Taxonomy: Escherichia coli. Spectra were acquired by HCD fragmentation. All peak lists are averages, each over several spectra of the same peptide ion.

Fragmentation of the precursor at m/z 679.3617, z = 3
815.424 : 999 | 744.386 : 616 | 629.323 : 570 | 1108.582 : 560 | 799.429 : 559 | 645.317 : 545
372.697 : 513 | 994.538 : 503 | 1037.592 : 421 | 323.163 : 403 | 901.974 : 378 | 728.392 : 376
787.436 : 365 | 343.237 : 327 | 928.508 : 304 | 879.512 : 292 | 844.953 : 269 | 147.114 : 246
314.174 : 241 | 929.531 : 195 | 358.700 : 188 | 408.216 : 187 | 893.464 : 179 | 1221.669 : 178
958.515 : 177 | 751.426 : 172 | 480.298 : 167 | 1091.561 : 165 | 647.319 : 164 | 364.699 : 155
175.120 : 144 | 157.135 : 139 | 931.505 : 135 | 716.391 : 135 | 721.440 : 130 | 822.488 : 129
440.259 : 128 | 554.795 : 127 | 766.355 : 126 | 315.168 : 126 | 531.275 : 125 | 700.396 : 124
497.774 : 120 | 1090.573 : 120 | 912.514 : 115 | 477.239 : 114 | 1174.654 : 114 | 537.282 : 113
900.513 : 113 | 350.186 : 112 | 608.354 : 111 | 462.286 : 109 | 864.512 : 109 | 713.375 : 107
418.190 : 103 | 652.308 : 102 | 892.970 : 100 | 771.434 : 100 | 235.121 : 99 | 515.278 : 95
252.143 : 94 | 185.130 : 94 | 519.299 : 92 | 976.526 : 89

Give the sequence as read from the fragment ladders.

The precursor m/z of 679.3617 at charge 3+ translates to a neutral mass of 2035.063 Da.

y series, read from the C-terminus, beginning at water plus a proton (19.018):
y1 147.114: +128.096 = K
y3 343.237: +196.123 = a gap, perhaps P + V
y4 480.298: +137.061 = H
y5 608.354: +128.056 = Q
y6 721.440: +113.086 = L/I
y7 822.488: +101.048 = T
y8 879.512: +57.024 = G
y9 994.538: +115.026 = tentatively D
y10 1108.582: +114.044 = N
y11 1221.669: +113.087 = L/I
Whole peptide (MH+) minus the last y ion: 814.40 = an unresolved gap

The b ions, taken from the N-terminus, build up from a proton (1.007):
b? 418.190: +417.183 = an unresolved gap
b? 531.275: +113.085 = L/I
b? 645.317: +114.042 = N
b? 744.386: +99.069 = V
b? 815.424: +71.038 = A
b? 928.508: +113.084 = L/I

So far the sequence reads <gap 417.183>LNVALN<gap 115.026>GTLQH<gap 196.123>K, with masses in place of the unread parts. L is written for L/I.

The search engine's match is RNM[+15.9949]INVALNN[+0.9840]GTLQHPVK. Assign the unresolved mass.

RNM[+15.9949] accounts for the 417.183 gap (calc. 417.179).
N[+0.9840] accounts for the 115.026 gap (calc. 115.027).
PV accounts for the 196.123 gap (calc. 196.121).
The whole peptide comes to 2035.063 Da, against 2035.063 measured.

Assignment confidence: 99%
Peak annotations: 147.114 y1; 343.237 y3; 480.298 y4; 608.354 y5; 721.440 y6; 822.488 y7; 879.512 y8; 440.259 y8^2+; 994.538 y9; 497.774 y9^2+; 1108.582 y10; 554.795 y10^2+; 1221.669 y11; 418.190 b3; 531.275 b4; 645.317 b5; 323.163 b5^2+; 744.386 b6; 372.697 b6^2+; 815.424 b7; 408.216 b7^2+; 928.508 b8; 462.286 y4-H2O; 976.526 y9-H2O; 1090.573 y10-H2O; 1091.561 y10-NH3; 751.426 b7-CH4SO; 864.512 b8-CH4SO; 716.391 a6; 787.436 a7; 900.513 a8; 157.135 internal-AL-CO; 185.130 internal-AL; 235.121 internal-HP